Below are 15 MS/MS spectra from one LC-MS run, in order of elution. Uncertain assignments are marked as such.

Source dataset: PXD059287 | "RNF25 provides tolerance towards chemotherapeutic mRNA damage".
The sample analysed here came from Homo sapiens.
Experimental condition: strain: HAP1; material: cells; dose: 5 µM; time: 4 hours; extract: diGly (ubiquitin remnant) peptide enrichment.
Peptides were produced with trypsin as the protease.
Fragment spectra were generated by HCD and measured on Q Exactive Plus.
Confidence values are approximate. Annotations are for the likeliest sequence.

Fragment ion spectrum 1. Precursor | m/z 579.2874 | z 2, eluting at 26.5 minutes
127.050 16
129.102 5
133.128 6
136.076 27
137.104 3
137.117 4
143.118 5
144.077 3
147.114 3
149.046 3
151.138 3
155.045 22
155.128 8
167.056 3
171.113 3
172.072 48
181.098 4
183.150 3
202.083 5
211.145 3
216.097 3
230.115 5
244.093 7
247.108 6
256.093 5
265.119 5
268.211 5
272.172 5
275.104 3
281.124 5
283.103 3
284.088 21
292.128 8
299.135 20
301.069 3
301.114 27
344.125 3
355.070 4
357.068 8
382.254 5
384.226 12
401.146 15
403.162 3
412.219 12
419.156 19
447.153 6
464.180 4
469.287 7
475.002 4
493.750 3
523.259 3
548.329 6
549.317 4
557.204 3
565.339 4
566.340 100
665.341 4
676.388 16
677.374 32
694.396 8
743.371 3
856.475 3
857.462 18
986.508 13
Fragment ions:
136.08	imm Y
137.12	y1-H2O
144.08	a2
155.05	b2-NH3
155.13	y1
172.07	b2
202.08	SN internal
216.10	NE-CO internal
244.09	NE internal
268.21	y2
281.12	PSN-H2O internal
283.10	b3-H2O
284.09	b3-NH3
292.13	YQ internal
299.14	PSN internal
301.11	b3
382.25	y3
412.22	PSNI internal
447.15	b4-NH3
464.18	b4
469.29	y4
493.75	y8++
548.33	y5-H2O
549.32	y5-NH3
566.34	y5
676.39	y6-H2O
677.37	y6-NH3
694.40	y6
857.46	y7
986.51	y8
Putative IDs:
#1 GNEYQPSNIK(+8), very high, 99%
Formula: C43[13C]6H76N12[15N]2O18
Mass error: -0.1 ppm
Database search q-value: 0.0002
From protein: Large ribosomal subunit protein bL34m (MRPL34, Q9BQ48)
Organism: Homo sapiens
Measured neutral mass: 1156.560 Da

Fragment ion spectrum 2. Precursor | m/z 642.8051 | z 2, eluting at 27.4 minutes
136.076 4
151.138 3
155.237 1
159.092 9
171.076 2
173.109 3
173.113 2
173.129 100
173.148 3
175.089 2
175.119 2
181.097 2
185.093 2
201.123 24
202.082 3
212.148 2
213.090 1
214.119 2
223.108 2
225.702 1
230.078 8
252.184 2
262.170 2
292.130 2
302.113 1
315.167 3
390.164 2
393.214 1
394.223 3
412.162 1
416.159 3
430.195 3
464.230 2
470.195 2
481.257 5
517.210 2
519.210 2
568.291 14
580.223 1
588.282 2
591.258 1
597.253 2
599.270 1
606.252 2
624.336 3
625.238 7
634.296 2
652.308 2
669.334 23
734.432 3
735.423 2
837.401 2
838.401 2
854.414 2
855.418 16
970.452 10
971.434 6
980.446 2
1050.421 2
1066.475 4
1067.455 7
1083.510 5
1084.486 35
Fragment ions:
151.14	y1
159.09	imm W
173.13	a2
201.12	b2
202.08	SN internal
214.12	VN internal
230.08	ND internal
262.17	y2-H2O
302.11	DW internal
315.17	b3
390.16	TSSN internal
394.22	y3
416.16	NDW internal
430.20	b4
464.23	y4-NH3
481.26	y4
568.29	y5
634.30	prec-NH3++
652.31	y6-NH3
669.33	y6
837.40	y7-H2O
838.40	y7-NH3
855.42	y7
970.45	y8
1066.48	y9-H2O
1067.46	y9-NH3
1084.49	y9
Putative IDs:
#1 TVNDWTSSNEK(+4), very high, 99%
Formula: C53H77[2H]4N15O22
Mass error: +1.9 ppm
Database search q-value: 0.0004
From protein: Pericentrin (PCNT, O95613)
Organism: Homo sapiens
Measured neutral mass: 1283.596 Da

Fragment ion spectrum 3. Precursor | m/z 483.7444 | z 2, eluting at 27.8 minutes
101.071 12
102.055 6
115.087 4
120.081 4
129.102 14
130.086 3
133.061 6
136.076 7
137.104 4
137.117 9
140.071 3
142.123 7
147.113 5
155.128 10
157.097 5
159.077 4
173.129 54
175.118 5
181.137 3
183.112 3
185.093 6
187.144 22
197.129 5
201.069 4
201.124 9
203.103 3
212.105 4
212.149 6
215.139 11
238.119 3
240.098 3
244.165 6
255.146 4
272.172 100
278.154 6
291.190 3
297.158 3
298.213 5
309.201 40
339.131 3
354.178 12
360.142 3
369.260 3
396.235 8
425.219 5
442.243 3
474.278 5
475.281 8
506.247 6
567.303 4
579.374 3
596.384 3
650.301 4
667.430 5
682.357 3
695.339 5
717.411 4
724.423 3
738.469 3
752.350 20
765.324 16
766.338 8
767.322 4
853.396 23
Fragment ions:
137.12	y1-H2O
155.13	y1
187.14	a2
197.13	b2-H2O
212.15	y2
215.14	b2
244.17	a3
291.19	y3-H2O
309.20	y3
396.24	y4
752.35	y7
853.40	y8
Putative IDs:
#1 ITGC[+125.0477]ASPGK[+8.0142], high, 90%
From protein: T-complex protein 1 subunit delta (CCT4, P50991)
Organism: Homo sapiens
Measured neutral mass: 965.474 Da

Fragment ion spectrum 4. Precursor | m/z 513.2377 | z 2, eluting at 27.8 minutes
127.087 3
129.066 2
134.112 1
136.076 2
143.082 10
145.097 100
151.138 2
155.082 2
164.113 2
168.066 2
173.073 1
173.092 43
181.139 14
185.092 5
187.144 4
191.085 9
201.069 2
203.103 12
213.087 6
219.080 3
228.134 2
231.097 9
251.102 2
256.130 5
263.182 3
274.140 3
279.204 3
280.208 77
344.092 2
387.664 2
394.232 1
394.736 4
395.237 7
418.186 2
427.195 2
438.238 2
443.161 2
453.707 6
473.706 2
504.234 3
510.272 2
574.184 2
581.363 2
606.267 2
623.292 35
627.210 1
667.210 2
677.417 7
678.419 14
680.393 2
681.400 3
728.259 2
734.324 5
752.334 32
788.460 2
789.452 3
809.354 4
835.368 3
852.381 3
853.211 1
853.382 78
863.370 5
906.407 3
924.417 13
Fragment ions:
145.10	a2
155.08	b2-H2O
164.11	y1-NH3
173.09	b2
181.14	y1
203.10	TE-CO internal
213.09	TE-H2O internal
231.10	TE internal
256.13	b3-H2O
263.18	y2-NH3
274.14	b3
280.21	y2
344.09	C[+125.0477]D internal
395.24	y3
418.19	y6-H2O++
427.20	y6++
443.16	C[+125.0477]DV internal
453.71	y7-H2O++
504.23	prec-H2O++
574.18	TEC[+125.0477]D internal
606.27	y4-NH3
623.29	y4
728.26	b6-H2O
734.32	y5-H2O
752.33	y5
835.37	y6-H2O
853.38	y6
906.41	y7-H2O
924.42	y7
Putative IDs:
#1 TATEC[+125.0477]DVR[+6.0201], high, 90%
From protein: Cytospin-A (SPECC1L, Q69YQ0)
Organism: Homo sapiens
Measured neutral mass: 1024.461 Da

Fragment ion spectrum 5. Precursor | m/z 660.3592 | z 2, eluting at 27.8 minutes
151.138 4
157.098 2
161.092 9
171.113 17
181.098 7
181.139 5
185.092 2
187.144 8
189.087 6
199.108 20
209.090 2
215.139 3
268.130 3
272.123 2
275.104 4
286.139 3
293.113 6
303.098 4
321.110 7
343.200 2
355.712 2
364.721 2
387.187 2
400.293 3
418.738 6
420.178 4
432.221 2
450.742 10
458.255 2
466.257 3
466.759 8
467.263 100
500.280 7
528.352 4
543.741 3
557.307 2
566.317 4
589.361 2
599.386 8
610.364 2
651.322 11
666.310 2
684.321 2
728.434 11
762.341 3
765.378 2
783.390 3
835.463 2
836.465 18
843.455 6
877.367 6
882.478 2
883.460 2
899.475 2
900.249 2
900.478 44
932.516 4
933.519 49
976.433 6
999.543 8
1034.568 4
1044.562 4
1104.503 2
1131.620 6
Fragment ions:
151.14	y1
157.10	SP-CO internal
161.09	a2
171.11	PT-CO internal
181.10	PT-H2O internal
185.09	SP internal
189.09	b2
199.11	PT internal
268.13	b3-H2O
286.14	b3
387.19	b4
418.74	y8++
458.26	y9-H2O++
467.26	y9++
557.31	y11-H2O++
566.32	y11++
610.36	y6
836.47	y8
933.52	y9
1034.57	y10
1131.62	y11
Putative IDs:
#1 TSPTPPESATTVK(+4), high, 90%
Formula: C56H90[2H]4N14O22
Mass error: +9.1 ppm
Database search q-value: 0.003
From protein: Cytospin-B (SPECC1, Q5M775)
Organism: Homo sapiens
Measured neutral mass: 1318.704 Da

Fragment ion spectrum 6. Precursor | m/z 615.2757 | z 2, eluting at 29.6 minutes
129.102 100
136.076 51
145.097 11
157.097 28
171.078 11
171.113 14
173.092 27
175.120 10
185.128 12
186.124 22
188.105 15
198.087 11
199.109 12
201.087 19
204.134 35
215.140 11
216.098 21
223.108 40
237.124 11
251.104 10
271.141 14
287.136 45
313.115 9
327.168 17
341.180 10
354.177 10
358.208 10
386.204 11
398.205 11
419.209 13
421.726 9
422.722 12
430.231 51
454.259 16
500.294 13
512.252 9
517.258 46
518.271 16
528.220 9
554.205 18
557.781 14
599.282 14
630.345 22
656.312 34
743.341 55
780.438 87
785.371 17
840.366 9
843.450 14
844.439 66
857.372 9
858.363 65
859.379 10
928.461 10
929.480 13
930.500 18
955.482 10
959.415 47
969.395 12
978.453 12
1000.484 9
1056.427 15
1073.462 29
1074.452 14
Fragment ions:
129.10	a2
157.10	b2
185.13	y1
271.14	b3
354.18	b4-H2O
512.25	y3
528.22	y9-H2O++
599.28	y4
656.31	y5
743.34	y6
840.37	y7-H2O
858.36	y7
959.42	y8
1056.43	y9-NH3
1073.46	y9
Putative IDs:
#1 GVNTDSGSVC[+125.0477]R[+10.0083], high, 90%
From protein: Xaa-Pro dipeptidase (PEPD, P12955)
Organism: Homo sapiens
Measured neutral mass: 1228.537 Da

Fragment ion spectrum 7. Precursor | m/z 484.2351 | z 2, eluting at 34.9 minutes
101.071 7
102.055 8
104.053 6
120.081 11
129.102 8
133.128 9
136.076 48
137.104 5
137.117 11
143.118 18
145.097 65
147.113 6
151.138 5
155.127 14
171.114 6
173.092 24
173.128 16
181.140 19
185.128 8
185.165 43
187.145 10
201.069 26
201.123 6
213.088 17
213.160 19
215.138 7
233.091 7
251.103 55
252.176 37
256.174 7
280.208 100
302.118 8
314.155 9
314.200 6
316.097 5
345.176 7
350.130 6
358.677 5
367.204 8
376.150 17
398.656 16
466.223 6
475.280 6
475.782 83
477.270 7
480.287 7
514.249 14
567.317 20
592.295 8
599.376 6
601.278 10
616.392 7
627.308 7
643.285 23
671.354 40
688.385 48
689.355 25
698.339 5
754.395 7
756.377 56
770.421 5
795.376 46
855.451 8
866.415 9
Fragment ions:
145.10	a2
173.09	b2
181.14	y1
252.18	y2
367.20	y3
480.29	y4
567.32	y5
795.38	y6
866.42	y7
Putative IDs:
#1 TAC[+125.0477]SLDAR[+6.0201], high, 90%
From protein: NELL2-interacting cell ontogeny regulator 1 (NICOL1, Q5BLP8)
Organism: Homo sapiens
Measured neutral mass: 966.456 Da

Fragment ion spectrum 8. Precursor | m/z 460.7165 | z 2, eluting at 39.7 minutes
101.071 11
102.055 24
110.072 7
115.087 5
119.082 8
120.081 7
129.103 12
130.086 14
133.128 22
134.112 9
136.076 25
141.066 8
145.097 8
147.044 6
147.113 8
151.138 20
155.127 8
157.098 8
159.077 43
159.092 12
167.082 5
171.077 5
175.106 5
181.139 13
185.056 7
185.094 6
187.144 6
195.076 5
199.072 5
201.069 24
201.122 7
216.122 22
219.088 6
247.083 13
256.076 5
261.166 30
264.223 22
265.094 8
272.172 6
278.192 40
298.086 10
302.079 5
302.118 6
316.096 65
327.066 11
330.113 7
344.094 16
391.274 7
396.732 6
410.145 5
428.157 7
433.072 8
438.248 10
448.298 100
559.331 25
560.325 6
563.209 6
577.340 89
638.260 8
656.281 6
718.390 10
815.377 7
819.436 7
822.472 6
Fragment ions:
102.06	imm E
181.14	y1
261.17	y2-NH3
278.19	y2
316.10	a2
344.09	b2
391.27	y3
448.30	y4
559.33	y5-H2O
577.34	y5
Putative IDs:
#1 DC[+125.0477]EGLPR[+6.0201], high, 90%
From protein: 5'-3' exoribonuclease 2 (XRN2, Q9H0D6)
Organism: Homo sapiens
Measured neutral mass: 919.418 Da

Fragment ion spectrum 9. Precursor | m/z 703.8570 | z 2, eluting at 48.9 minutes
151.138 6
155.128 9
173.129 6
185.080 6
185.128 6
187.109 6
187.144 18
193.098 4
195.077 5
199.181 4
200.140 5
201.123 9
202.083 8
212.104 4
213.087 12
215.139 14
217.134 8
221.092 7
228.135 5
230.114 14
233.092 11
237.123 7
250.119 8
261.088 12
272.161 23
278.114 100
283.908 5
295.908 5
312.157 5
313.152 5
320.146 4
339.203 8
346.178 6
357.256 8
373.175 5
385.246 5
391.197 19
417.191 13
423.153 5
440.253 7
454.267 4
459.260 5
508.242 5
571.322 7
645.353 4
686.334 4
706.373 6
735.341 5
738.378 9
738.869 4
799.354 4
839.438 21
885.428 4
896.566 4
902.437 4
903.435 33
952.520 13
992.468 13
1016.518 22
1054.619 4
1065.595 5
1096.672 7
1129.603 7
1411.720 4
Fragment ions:
155.13	y1
250.12	a2
261.09	b2-NH3
272.16	LGT internal
278.11	b2
385.25	ILGT internal
391.20	b3
417.19	y3
839.44	y8-CH4SO
885.43	y8-H2O
903.44	y8
952.52	y9-CH4SO
1016.52	y9
1129.60	y10
Putative IDs:
#1 YNILGTNTIM(ox)DK(+8), moderate, 70%
#2 another sequence or form, very low, 30%
Measured neutral mass: 1405.699 Da

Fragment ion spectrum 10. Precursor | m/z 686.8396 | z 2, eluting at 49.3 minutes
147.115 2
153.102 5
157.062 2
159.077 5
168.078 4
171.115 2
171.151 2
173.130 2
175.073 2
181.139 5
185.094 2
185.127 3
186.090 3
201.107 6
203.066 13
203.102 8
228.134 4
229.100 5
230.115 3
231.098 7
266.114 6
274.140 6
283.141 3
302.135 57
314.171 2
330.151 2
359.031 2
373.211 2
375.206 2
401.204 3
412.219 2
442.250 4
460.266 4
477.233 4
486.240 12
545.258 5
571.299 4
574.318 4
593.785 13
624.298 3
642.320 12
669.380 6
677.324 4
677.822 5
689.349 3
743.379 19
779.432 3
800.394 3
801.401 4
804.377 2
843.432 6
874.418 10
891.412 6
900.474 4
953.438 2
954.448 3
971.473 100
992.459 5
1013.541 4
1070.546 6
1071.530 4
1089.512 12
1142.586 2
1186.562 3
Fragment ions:
203.10	a2
231.10	b2
412.22	y4
779.43	y8-CH4SO
843.43	y8
1013.54	y10
1142.59	y11
Putative IDs:
#1 TEEGLGFNIM(ox)GGK(+4), very low, 25%
#2 another sequence or form, moderate, 75%
Measured neutral mass: 1371.665 Da

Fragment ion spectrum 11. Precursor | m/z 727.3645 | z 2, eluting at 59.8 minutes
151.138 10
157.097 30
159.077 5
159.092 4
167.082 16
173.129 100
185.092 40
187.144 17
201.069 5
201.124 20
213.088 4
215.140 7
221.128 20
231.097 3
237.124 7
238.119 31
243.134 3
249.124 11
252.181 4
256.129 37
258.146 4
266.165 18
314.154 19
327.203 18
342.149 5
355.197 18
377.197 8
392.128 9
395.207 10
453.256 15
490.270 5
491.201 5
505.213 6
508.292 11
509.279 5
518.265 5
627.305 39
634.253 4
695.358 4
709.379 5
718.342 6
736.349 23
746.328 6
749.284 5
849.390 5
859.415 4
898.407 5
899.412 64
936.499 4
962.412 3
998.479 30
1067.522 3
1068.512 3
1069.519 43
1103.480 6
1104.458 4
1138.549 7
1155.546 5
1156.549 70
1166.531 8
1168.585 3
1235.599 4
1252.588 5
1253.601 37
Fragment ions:
151.14	y1
157.10	PS-CO internal
159.08	SA internal
167.08	PS-H2O internal
173.13	a2
185.09	PS internal
201.12	b2
215.14	IE-CO internal
238.12	PSA-H2O internal
243.13	IE internal
256.13	PSA internal
258.15	SAV internal
266.17	y2
314.15	C[+125.0477]I-CO internal
342.15	C[+125.0477]I internal
355.20	PSAV internal
377.20	y3-H2O
392.13	YC[+125.0477] internal
395.21	y3
505.21	YC[+125.0477]I internal
508.29	y4
518.27	PSAVY internal
627.31	y10++
634.25	YC[+125.0477]IE internal
718.34	y5-H2O
736.35	y5
899.41	y6
998.48	y7
1069.52	y8
1138.55	y9-H2O
1156.55	y9
1235.60	y10-H2O
1253.60	y10
Putative IDs:
#1 SLPSAVYC[+125.0477]IEDK[+4.0251], high, 90%
From protein: U4/U6.U5 tri-snRNP-associated protein 1 (SART1, O43290)
Organism: Homo sapiens
Measured neutral mass: 1452.714 Da

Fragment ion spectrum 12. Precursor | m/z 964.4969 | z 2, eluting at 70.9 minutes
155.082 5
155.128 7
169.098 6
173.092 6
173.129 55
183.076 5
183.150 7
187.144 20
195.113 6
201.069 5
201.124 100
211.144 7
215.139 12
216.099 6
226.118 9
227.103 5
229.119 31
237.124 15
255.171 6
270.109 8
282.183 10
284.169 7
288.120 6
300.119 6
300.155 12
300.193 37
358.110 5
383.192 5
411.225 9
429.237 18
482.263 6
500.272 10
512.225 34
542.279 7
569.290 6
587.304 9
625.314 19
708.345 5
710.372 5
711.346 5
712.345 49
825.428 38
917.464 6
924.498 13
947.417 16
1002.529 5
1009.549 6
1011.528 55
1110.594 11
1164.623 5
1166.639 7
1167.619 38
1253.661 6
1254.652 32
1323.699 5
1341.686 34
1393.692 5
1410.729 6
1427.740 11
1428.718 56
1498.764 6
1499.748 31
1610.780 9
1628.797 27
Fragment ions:
155.13	y1
173.13	a2
201.12	b2
229.12	VE internal
270.11	EAS-H2O internal
282.18	b3-H2O
284.17	y2
288.12	EAS internal
300.16	VEA internal
300.19	b3
358.11	C[+125.0477]E internal
411.23	b4-H2O
429.24	b4
482.26	b5-H2O
500.27	b5
512.23	y3
569.29	b6-H2O
587.30	b6
625.31	y4
712.35	y5
825.43	y6
917.46	b10
924.50	y7
1011.53	y8
1110.59	y9
1167.62	y10
1254.65	y11
1341.69	y12
1428.72	y13
1499.75	y14
1610.78	y15-H2O
1628.80	y15
Putative IDs:
#1 SLVEASSSGVSVLSLC[+125.0477]EK[+8.0142], high, 90%
From protein: Proliferation-associated protein 2G4 (PA2G4, Q9UQ80)
Organism: Homo sapiens
Measured neutral mass: 1926.979 Da

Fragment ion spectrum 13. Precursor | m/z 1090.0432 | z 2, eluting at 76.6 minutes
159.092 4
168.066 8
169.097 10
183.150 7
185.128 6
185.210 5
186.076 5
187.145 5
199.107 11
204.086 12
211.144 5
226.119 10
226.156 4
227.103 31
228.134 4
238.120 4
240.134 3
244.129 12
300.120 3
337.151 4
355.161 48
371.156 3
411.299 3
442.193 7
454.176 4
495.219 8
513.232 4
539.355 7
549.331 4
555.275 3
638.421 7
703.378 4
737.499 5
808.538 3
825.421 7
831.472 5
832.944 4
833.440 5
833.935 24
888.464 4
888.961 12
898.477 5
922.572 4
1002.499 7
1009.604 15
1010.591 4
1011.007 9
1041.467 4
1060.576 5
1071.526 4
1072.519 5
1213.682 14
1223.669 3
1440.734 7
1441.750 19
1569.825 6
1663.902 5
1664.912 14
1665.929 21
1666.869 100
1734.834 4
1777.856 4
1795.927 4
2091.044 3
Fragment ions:
185.13	y1
199.11	TP internal
226.12	QP internal
227.10	PE internal
228.13	a3
238.12	b3-H2O
337.15	PEQ-H2O internal
355.16	PEQ internal
411.30	y3
454.18	PQC[+125.0477] internal
495.22	b5-H2O
513.23	b5
539.36	y4
638.42	y5
737.50	y6
808.54	y7
825.42	y14-NH3++
833.94	y14++
888.96	y15-H2O++
922.57	y8
1002.50	y17-NH3++
1009.60	y9
1011.01	y17++
1213.68	y11
1441.75	y12
1569.83	y13
1666.87	y14
Putative IDs:
#1 GTPEQPQC[+125.0477]GFSNAVVQILR[+10.0083], high, 90%
From protein: Glutaredoxin-related protein 5, mitochondrial (GLRX5, Q86SX6)
Organism: Homo sapiens
Measured neutral mass: 2178.072 Da

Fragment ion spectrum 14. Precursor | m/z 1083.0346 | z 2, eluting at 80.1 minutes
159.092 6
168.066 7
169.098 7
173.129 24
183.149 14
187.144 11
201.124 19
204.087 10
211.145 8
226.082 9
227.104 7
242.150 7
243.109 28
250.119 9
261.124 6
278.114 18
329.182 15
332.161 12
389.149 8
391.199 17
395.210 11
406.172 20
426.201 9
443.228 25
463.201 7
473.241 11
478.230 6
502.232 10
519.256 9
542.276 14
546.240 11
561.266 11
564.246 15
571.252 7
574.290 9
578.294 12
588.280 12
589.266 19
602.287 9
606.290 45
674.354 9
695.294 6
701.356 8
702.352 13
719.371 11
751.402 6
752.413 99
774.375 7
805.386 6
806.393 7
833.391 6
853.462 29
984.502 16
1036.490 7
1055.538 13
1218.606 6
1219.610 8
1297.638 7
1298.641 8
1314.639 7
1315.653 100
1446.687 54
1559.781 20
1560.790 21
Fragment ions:
173.13	a2
183.15	PI-CO internal
201.12	b2
211.15	PI internal
242.15	LQ internal
243.11	QN internal
250.12	NY-CO internal
261.12	PY internal
278.11	NY internal
329.18	b3
332.16	PYA internal
391.20	NYI internal
395.21	y3
406.17	QNY internal
426.20	b4-NH3
443.23	b4
463.20	MPYA internal
473.24	PIFD internal
519.26	LQNY internal
542.28	y4
564.25	PYAMT internal
578.29	a5
588.28	b5-H2O
589.27	b5-NH3
602.29	PIFDE internal
606.29	b5
701.36	b6-H2O
702.35	b6-NH3
719.37	b6
752.41	y6
833.39	b7-NH3
853.46	y7
984.50	y8
1055.54	y9
1218.61	y10
1219.61	y10 iso1
1297.64	y11-H2O
1298.64	y11-NH3
1315.65	y11
1446.69	y12
1559.78	y13
1560.79	y13 iso1
Putative IDs:
#1 SLQNYIMPYAMTPIFDEK(+4), very high, 99%
Formula: C99H145[2H]4N21O29S2
Mass error: +1.1 ppm
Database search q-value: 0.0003
From protein: Small subunit processome component 20 homolog (UTP20, O75691)
Organism: Homo sapiens
Measured neutral mass: 2164.055 Da

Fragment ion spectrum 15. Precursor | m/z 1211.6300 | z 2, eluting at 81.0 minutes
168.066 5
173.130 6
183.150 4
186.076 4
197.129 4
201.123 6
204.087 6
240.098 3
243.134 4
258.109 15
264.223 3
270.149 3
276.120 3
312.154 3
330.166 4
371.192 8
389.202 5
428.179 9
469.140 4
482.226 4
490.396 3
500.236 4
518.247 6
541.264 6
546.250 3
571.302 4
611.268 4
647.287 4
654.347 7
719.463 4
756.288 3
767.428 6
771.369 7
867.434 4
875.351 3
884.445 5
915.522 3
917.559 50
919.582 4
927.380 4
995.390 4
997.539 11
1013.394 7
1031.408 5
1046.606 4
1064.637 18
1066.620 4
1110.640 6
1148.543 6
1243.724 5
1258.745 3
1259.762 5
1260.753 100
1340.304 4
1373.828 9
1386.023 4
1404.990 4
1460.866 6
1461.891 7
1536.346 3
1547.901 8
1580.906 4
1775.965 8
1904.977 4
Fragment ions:
173.13	SI-CO internal
197.13	PV internal
201.12	SI internal
243.13	IE internal
258.11	b3-H2O
264.22	y2
276.12	b3
312.15	SIE-H2O internal
330.17	SIE internal
371.19	b4-H2O
389.20	b4
428.18	PTND internal
490.40	y4
500.24	b5-H2O
518.25	b5
541.26	PTNDL internal
647.29	b6
654.35	PTNDLL internal
719.46	y6
875.35	b7
917.56	y8
1031.41	b9-H2O
1046.61	y9-H2O
1064.64	y9
1243.72	y11-NH3
1260.75	y11
1373.83	y12
1460.87	y13
1547.90	y14
1775.97	y15
1904.98	y16
Putative IDs:
#1 TSSIEEC[+125.0477]SSLPVFPTNDLLLK[+4.0251], high, 90%
From protein: Zinc finger protein 292 (ZNF292, O60281)
Organism: Homo sapiens
Measured neutral mass: 2421.245 Da